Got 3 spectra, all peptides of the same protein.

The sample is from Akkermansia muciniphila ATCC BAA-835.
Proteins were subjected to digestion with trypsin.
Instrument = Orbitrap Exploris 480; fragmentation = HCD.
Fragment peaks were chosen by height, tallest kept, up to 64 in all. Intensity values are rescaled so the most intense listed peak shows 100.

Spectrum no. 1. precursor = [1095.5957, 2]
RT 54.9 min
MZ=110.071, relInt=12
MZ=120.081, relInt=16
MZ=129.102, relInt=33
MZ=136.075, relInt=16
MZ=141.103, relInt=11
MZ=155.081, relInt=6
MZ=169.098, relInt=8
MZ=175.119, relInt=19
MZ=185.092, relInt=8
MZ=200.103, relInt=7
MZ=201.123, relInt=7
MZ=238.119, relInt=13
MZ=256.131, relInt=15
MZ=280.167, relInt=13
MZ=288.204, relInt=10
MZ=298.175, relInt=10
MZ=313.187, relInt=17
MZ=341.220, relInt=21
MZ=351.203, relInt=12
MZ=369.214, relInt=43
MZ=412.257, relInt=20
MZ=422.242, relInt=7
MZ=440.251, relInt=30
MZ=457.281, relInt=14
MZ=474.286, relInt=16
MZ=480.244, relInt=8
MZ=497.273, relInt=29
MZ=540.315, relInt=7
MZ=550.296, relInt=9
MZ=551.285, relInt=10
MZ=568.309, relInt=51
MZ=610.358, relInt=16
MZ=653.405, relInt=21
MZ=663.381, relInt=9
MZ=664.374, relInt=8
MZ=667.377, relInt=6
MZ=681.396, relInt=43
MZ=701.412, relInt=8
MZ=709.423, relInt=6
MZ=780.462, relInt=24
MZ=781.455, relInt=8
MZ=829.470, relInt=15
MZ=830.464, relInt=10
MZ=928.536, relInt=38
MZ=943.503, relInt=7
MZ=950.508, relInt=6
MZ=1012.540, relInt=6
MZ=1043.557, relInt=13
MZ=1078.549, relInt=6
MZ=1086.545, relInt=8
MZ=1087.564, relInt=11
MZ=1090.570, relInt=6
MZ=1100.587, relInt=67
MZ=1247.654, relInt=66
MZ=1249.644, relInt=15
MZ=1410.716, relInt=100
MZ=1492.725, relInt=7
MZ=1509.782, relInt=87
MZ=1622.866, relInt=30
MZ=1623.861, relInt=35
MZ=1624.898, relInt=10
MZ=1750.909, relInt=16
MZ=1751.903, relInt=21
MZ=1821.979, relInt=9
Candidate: APSLAQIVYFGDVQNLWIR (very high)
Fragment assignments:
MZ=110.071, relInt=12, id=n/a
MZ=120.081, relInt=16, id=immonium F
MZ=129.102, relInt=33, id=n/a
MZ=136.075, relInt=16, id=immonium Y
MZ=141.103, relInt=11, id=a2
MZ=155.081, relInt=6, id=n/a
MZ=169.098, relInt=8, id=b2
MZ=175.119, relInt=19, id=y1
MZ=185.092, relInt=8, id=PS internal
MZ=200.103, relInt=7, id=AQ internal
MZ=201.123, relInt=7, id=SL internal
MZ=238.119, relInt=13, id=b3-H2O
MZ=256.131, relInt=15, id=b3
MZ=280.167, relInt=13, id=PSL-H2O internal
MZ=288.204, relInt=10, id=y2
MZ=298.175, relInt=10, id=PSL internal
MZ=313.187, relInt=17, id=LAQ internal
MZ=341.220, relInt=21, id=a4
MZ=351.203, relInt=12, id=b4-H2O
MZ=369.214, relInt=43, id=b4
MZ=412.257, relInt=20, id=a5
MZ=422.242, relInt=7, id=b5-H2O
MZ=440.251, relInt=30, id=b5
MZ=457.281, relInt=14, id=n/a
MZ=474.286, relInt=16, id=y3
MZ=480.244, relInt=8, id=n/a
MZ=497.273, relInt=29, id=PSLAQ internal
MZ=540.315, relInt=7, id=a6
MZ=550.296, relInt=9, id=b6-H2O
MZ=551.285, relInt=10, id=b6-NH3
MZ=568.309, relInt=51, id=b6
MZ=610.358, relInt=16, id=PSLAQI internal
MZ=653.405, relInt=21, id=n/a
MZ=663.381, relInt=9, id=b7-H2O
MZ=664.374, relInt=8, id=b7-NH3
MZ=667.377, relInt=6, id=n/a
MZ=681.396, relInt=43, id=b7
MZ=701.412, relInt=8, id=y5
MZ=709.423, relInt=6, id=n/a
MZ=780.462, relInt=24, id=b8
MZ=781.455, relInt=8, id=n/a
MZ=829.470, relInt=15, id=y6
MZ=830.464, relInt=10, id=n/a
MZ=928.536, relInt=38, id=y7
MZ=943.503, relInt=7, id=n/a
MZ=950.508, relInt=6, id=n/a
MZ=1012.540, relInt=6, id=n/a
MZ=1043.557, relInt=13, id=y8
MZ=1078.549, relInt=6, id=n/a
MZ=1086.545, relInt=8, id=n/a
MZ=1087.564, relInt=11, id=n/a
MZ=1090.570, relInt=6, id=n/a
MZ=1100.587, relInt=67, id=y9
MZ=1247.654, relInt=66, id=y10
MZ=1249.644, relInt=15, id=n/a
MZ=1410.716, relInt=100, id=y11
MZ=1492.725, relInt=7, id=n/a
MZ=1509.782, relInt=87, id=y12
MZ=1622.866, relInt=30, id=y13
MZ=1623.861, relInt=35, id=y13 isotope
MZ=1624.898, relInt=10, id=n/a
MZ=1750.909, relInt=16, id=y14
MZ=1751.903, relInt=21, id=y14 isotope
MZ=1821.979, relInt=9, id=y15

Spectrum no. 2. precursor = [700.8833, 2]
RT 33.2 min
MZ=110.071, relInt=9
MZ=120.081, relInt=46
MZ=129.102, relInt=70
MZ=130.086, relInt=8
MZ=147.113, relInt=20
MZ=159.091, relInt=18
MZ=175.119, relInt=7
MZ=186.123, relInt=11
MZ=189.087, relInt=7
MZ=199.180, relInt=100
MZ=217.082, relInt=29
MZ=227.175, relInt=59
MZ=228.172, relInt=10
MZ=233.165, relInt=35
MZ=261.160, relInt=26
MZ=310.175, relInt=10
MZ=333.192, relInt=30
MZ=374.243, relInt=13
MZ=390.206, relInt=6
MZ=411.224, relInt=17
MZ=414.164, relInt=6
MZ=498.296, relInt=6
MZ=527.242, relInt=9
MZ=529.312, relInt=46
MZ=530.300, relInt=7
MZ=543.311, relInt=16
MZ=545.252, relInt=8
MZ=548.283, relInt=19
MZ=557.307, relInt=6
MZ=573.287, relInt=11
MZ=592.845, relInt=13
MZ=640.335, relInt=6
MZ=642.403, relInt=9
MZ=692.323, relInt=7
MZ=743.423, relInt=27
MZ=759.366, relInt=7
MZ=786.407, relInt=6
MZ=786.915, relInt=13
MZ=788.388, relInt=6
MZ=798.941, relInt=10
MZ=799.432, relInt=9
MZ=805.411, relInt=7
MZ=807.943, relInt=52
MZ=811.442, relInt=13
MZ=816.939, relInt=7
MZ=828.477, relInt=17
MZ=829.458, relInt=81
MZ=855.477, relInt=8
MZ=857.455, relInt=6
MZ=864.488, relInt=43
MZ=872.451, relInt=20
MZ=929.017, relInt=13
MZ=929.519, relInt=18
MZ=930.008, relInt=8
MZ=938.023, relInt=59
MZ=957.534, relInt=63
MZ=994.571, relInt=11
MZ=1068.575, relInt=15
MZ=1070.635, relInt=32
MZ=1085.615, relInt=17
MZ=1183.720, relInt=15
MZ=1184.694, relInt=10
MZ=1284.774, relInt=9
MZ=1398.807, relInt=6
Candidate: SEVKEWLPVWK (very high)
Fragment assignments:
MZ=110.071, relInt=9, id=n/a
MZ=120.081, relInt=46, id=n/a
MZ=129.102, relInt=70, id=y1-H2O
MZ=130.086, relInt=8, id=y1-NH3
MZ=147.113, relInt=20, id=y1
MZ=159.091, relInt=18, id=immonium W
MZ=175.119, relInt=7, id=n/a
MZ=186.123, relInt=11, id=n/a
MZ=189.087, relInt=7, id=a2
MZ=199.180, relInt=100, id=n/a
MZ=217.082, relInt=29, id=b2
MZ=227.175, relInt=59, id=n/a
MZ=228.172, relInt=10, id=n/a
MZ=233.165, relInt=35, id=n/a
MZ=261.160, relInt=26, id=n/a
MZ=310.175, relInt=10, id=n/a
MZ=333.192, relInt=30, id=y2
MZ=374.243, relInt=13, id=n/a
MZ=390.206, relInt=6, id=n/a
MZ=411.224, relInt=17, id=n/a
MZ=414.164, relInt=6, id=n/a
MZ=498.296, relInt=6, id=n/a
MZ=527.242, relInt=9, id=n/a
MZ=529.312, relInt=46, id=y4
MZ=530.300, relInt=7, id=n/a
MZ=543.311, relInt=16, id=y8++
MZ=545.252, relInt=8, id=n/a
MZ=548.283, relInt=19, id=n/a
MZ=557.307, relInt=6, id=KEWL internal
MZ=573.287, relInt=11, id=b5
MZ=592.845, relInt=13, id=y9++
MZ=640.335, relInt=6, id=n/a
MZ=642.403, relInt=9, id=y5
MZ=692.323, relInt=7, id=n/a
MZ=743.423, relInt=27, id=n/a
MZ=759.366, relInt=7, id=b6
MZ=786.407, relInt=6, id=n/a
MZ=786.915, relInt=13, id=n/a
MZ=788.388, relInt=6, id=n/a
MZ=798.941, relInt=10, id=n/a
MZ=799.432, relInt=9, id=n/a
MZ=805.411, relInt=7, id=n/a
MZ=807.943, relInt=52, id=n/a
MZ=811.442, relInt=13, id=n/a
MZ=816.939, relInt=7, id=n/a
MZ=828.477, relInt=17, id=y6
MZ=829.458, relInt=81, id=n/a
MZ=855.477, relInt=8, id=n/a
MZ=857.455, relInt=6, id=n/a
MZ=864.488, relInt=43, id=n/a
MZ=872.451, relInt=20, id=b7
MZ=929.017, relInt=13, id=n/a
MZ=929.519, relInt=18, id=n/a
MZ=930.008, relInt=8, id=n/a
MZ=938.023, relInt=59, id=n/a
MZ=957.534, relInt=63, id=n/a
MZ=994.571, relInt=11, id=n/a
MZ=1068.575, relInt=15, id=b9
MZ=1070.635, relInt=32, id=n/a
MZ=1085.615, relInt=17, id=y8
MZ=1183.720, relInt=15, id=n/a
MZ=1184.694, relInt=10, id=y9
MZ=1284.774, relInt=9, id=n/a
MZ=1398.807, relInt=6, id=n/a
Probable co-eluting peptide: ILFLESNTLLKPAIHTYK, 3+, precursor 701.07. Ions: 227.175 b2, 310.175 y2, 374.243 b3, 411.224 y3, 548.283 y4, 829.458 y7, 1070.635 y9, 1183.720 y10, 1284.774 y11, 1398.807 y12

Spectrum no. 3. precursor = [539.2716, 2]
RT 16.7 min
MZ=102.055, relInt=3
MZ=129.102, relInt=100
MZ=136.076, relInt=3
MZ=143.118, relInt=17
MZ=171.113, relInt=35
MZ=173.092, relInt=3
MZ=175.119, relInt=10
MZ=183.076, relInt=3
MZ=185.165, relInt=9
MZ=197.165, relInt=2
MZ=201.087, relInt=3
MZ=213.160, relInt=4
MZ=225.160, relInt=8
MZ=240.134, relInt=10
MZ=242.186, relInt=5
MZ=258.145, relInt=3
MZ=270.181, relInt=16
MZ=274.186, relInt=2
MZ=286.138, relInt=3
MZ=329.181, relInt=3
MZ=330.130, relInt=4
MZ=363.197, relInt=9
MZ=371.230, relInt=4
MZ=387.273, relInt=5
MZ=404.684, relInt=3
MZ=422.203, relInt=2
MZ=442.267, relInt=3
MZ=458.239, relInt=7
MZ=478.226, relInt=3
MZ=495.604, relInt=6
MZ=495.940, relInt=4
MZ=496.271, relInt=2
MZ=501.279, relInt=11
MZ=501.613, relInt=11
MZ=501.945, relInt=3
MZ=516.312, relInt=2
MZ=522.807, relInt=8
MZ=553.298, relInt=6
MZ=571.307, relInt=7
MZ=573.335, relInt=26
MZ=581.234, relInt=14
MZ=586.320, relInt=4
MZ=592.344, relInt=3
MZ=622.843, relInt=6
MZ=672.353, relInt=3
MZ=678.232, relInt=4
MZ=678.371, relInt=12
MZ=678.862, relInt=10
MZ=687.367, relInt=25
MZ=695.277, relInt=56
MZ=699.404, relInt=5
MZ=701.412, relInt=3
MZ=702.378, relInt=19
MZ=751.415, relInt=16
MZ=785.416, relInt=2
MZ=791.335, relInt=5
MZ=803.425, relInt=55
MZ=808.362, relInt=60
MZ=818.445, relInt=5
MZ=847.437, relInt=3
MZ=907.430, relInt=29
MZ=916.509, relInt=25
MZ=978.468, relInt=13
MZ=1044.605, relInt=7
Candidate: VAVLNCDSTR (very high)
Fragment assignments:
MZ=102.055, relInt=3, id=n/a
MZ=129.102, relInt=100, id=n/a
MZ=136.076, relInt=3, id=n/a
MZ=143.118, relInt=17, id=a2
MZ=171.113, relInt=35, id=b2
MZ=173.092, relInt=3, id=n/a
MZ=175.119, relInt=10, id=y1
MZ=183.076, relInt=3, id=n/a
MZ=185.165, relInt=9, id=n/a
MZ=197.165, relInt=2, id=n/a
MZ=201.087, relInt=3, id=n/a
MZ=213.160, relInt=4, id=n/a
MZ=225.160, relInt=8, id=n/a
MZ=240.134, relInt=10, id=n/a
MZ=242.186, relInt=5, id=a3
MZ=258.145, relInt=3, id=n/a
MZ=270.181, relInt=16, id=b3
MZ=274.186, relInt=2, id=n/a
MZ=286.138, relInt=3, id=n/a
MZ=329.181, relInt=3, id=n/a
MZ=330.130, relInt=4, id=n/a
MZ=363.197, relInt=9, id=y3
MZ=371.230, relInt=4, id=n/a
MZ=387.273, relInt=5, id=n/a
MZ=404.684, relInt=3, id=y7++
MZ=422.203, relInt=2, id=n/a
MZ=442.267, relInt=3, id=n/a
MZ=458.239, relInt=7, id=n/a
MZ=478.226, relInt=3, id=y4
MZ=495.604, relInt=6, id=n/a
MZ=495.940, relInt=4, id=n/a
MZ=496.271, relInt=2, id=n/a
MZ=501.279, relInt=11, id=n/a
MZ=501.613, relInt=11, id=n/a
MZ=501.945, relInt=3, id=n/a
MZ=516.312, relInt=2, id=n/a
MZ=522.807, relInt=8, id=n/a
MZ=553.298, relInt=6, id=n/a
MZ=571.307, relInt=7, id=n/a
MZ=573.335, relInt=26, id=n/a
MZ=581.234, relInt=14, id=y5
MZ=586.320, relInt=4, id=n/a
MZ=592.344, relInt=3, id=n/a
MZ=622.843, relInt=6, id=n/a
MZ=672.353, relInt=3, id=n/a
MZ=678.232, relInt=4, id=n/a
MZ=678.371, relInt=12, id=n/a
MZ=678.862, relInt=10, id=n/a
MZ=687.367, relInt=25, id=n/a
MZ=695.277, relInt=56, id=y6
MZ=699.404, relInt=5, id=n/a
MZ=701.412, relInt=3, id=n/a
MZ=702.378, relInt=19, id=n/a
MZ=751.415, relInt=16, id=n/a
MZ=785.416, relInt=2, id=n/a
MZ=791.335, relInt=5, id=y7-NH3
MZ=803.425, relInt=55, id=n/a
MZ=808.362, relInt=60, id=y7
MZ=818.445, relInt=5, id=n/a
MZ=847.437, relInt=3, id=n/a
MZ=907.430, relInt=29, id=y8
MZ=916.509, relInt=25, id=n/a
MZ=978.468, relInt=13, id=y9
MZ=1044.605, relInt=7, id=n/a
Probable co-eluting peptide: IKEAEKITEGELVR, 3+, precursor 538.97. Ions: 274.186 y2, 371.230 b3, 387.273 y3, 442.267 b4, 516.312 y4, 571.307 b5, 573.335 y5, 699.404 b6, 702.378 y6, 803.425 y7, 916.509 y8, 1044.605 y9

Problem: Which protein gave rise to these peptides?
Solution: Glycosyl hydrolase family 98 putative carbohydrate binding module (Amuc_1438, B2UKY7).

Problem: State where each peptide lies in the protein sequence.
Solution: VAVLNCDSTR (405-414), APSLAQIVYFGDVQNLWIR (430-448), SEVKEWLPVWK (469-479).

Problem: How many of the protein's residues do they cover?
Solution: 40 of 639 residues (6%).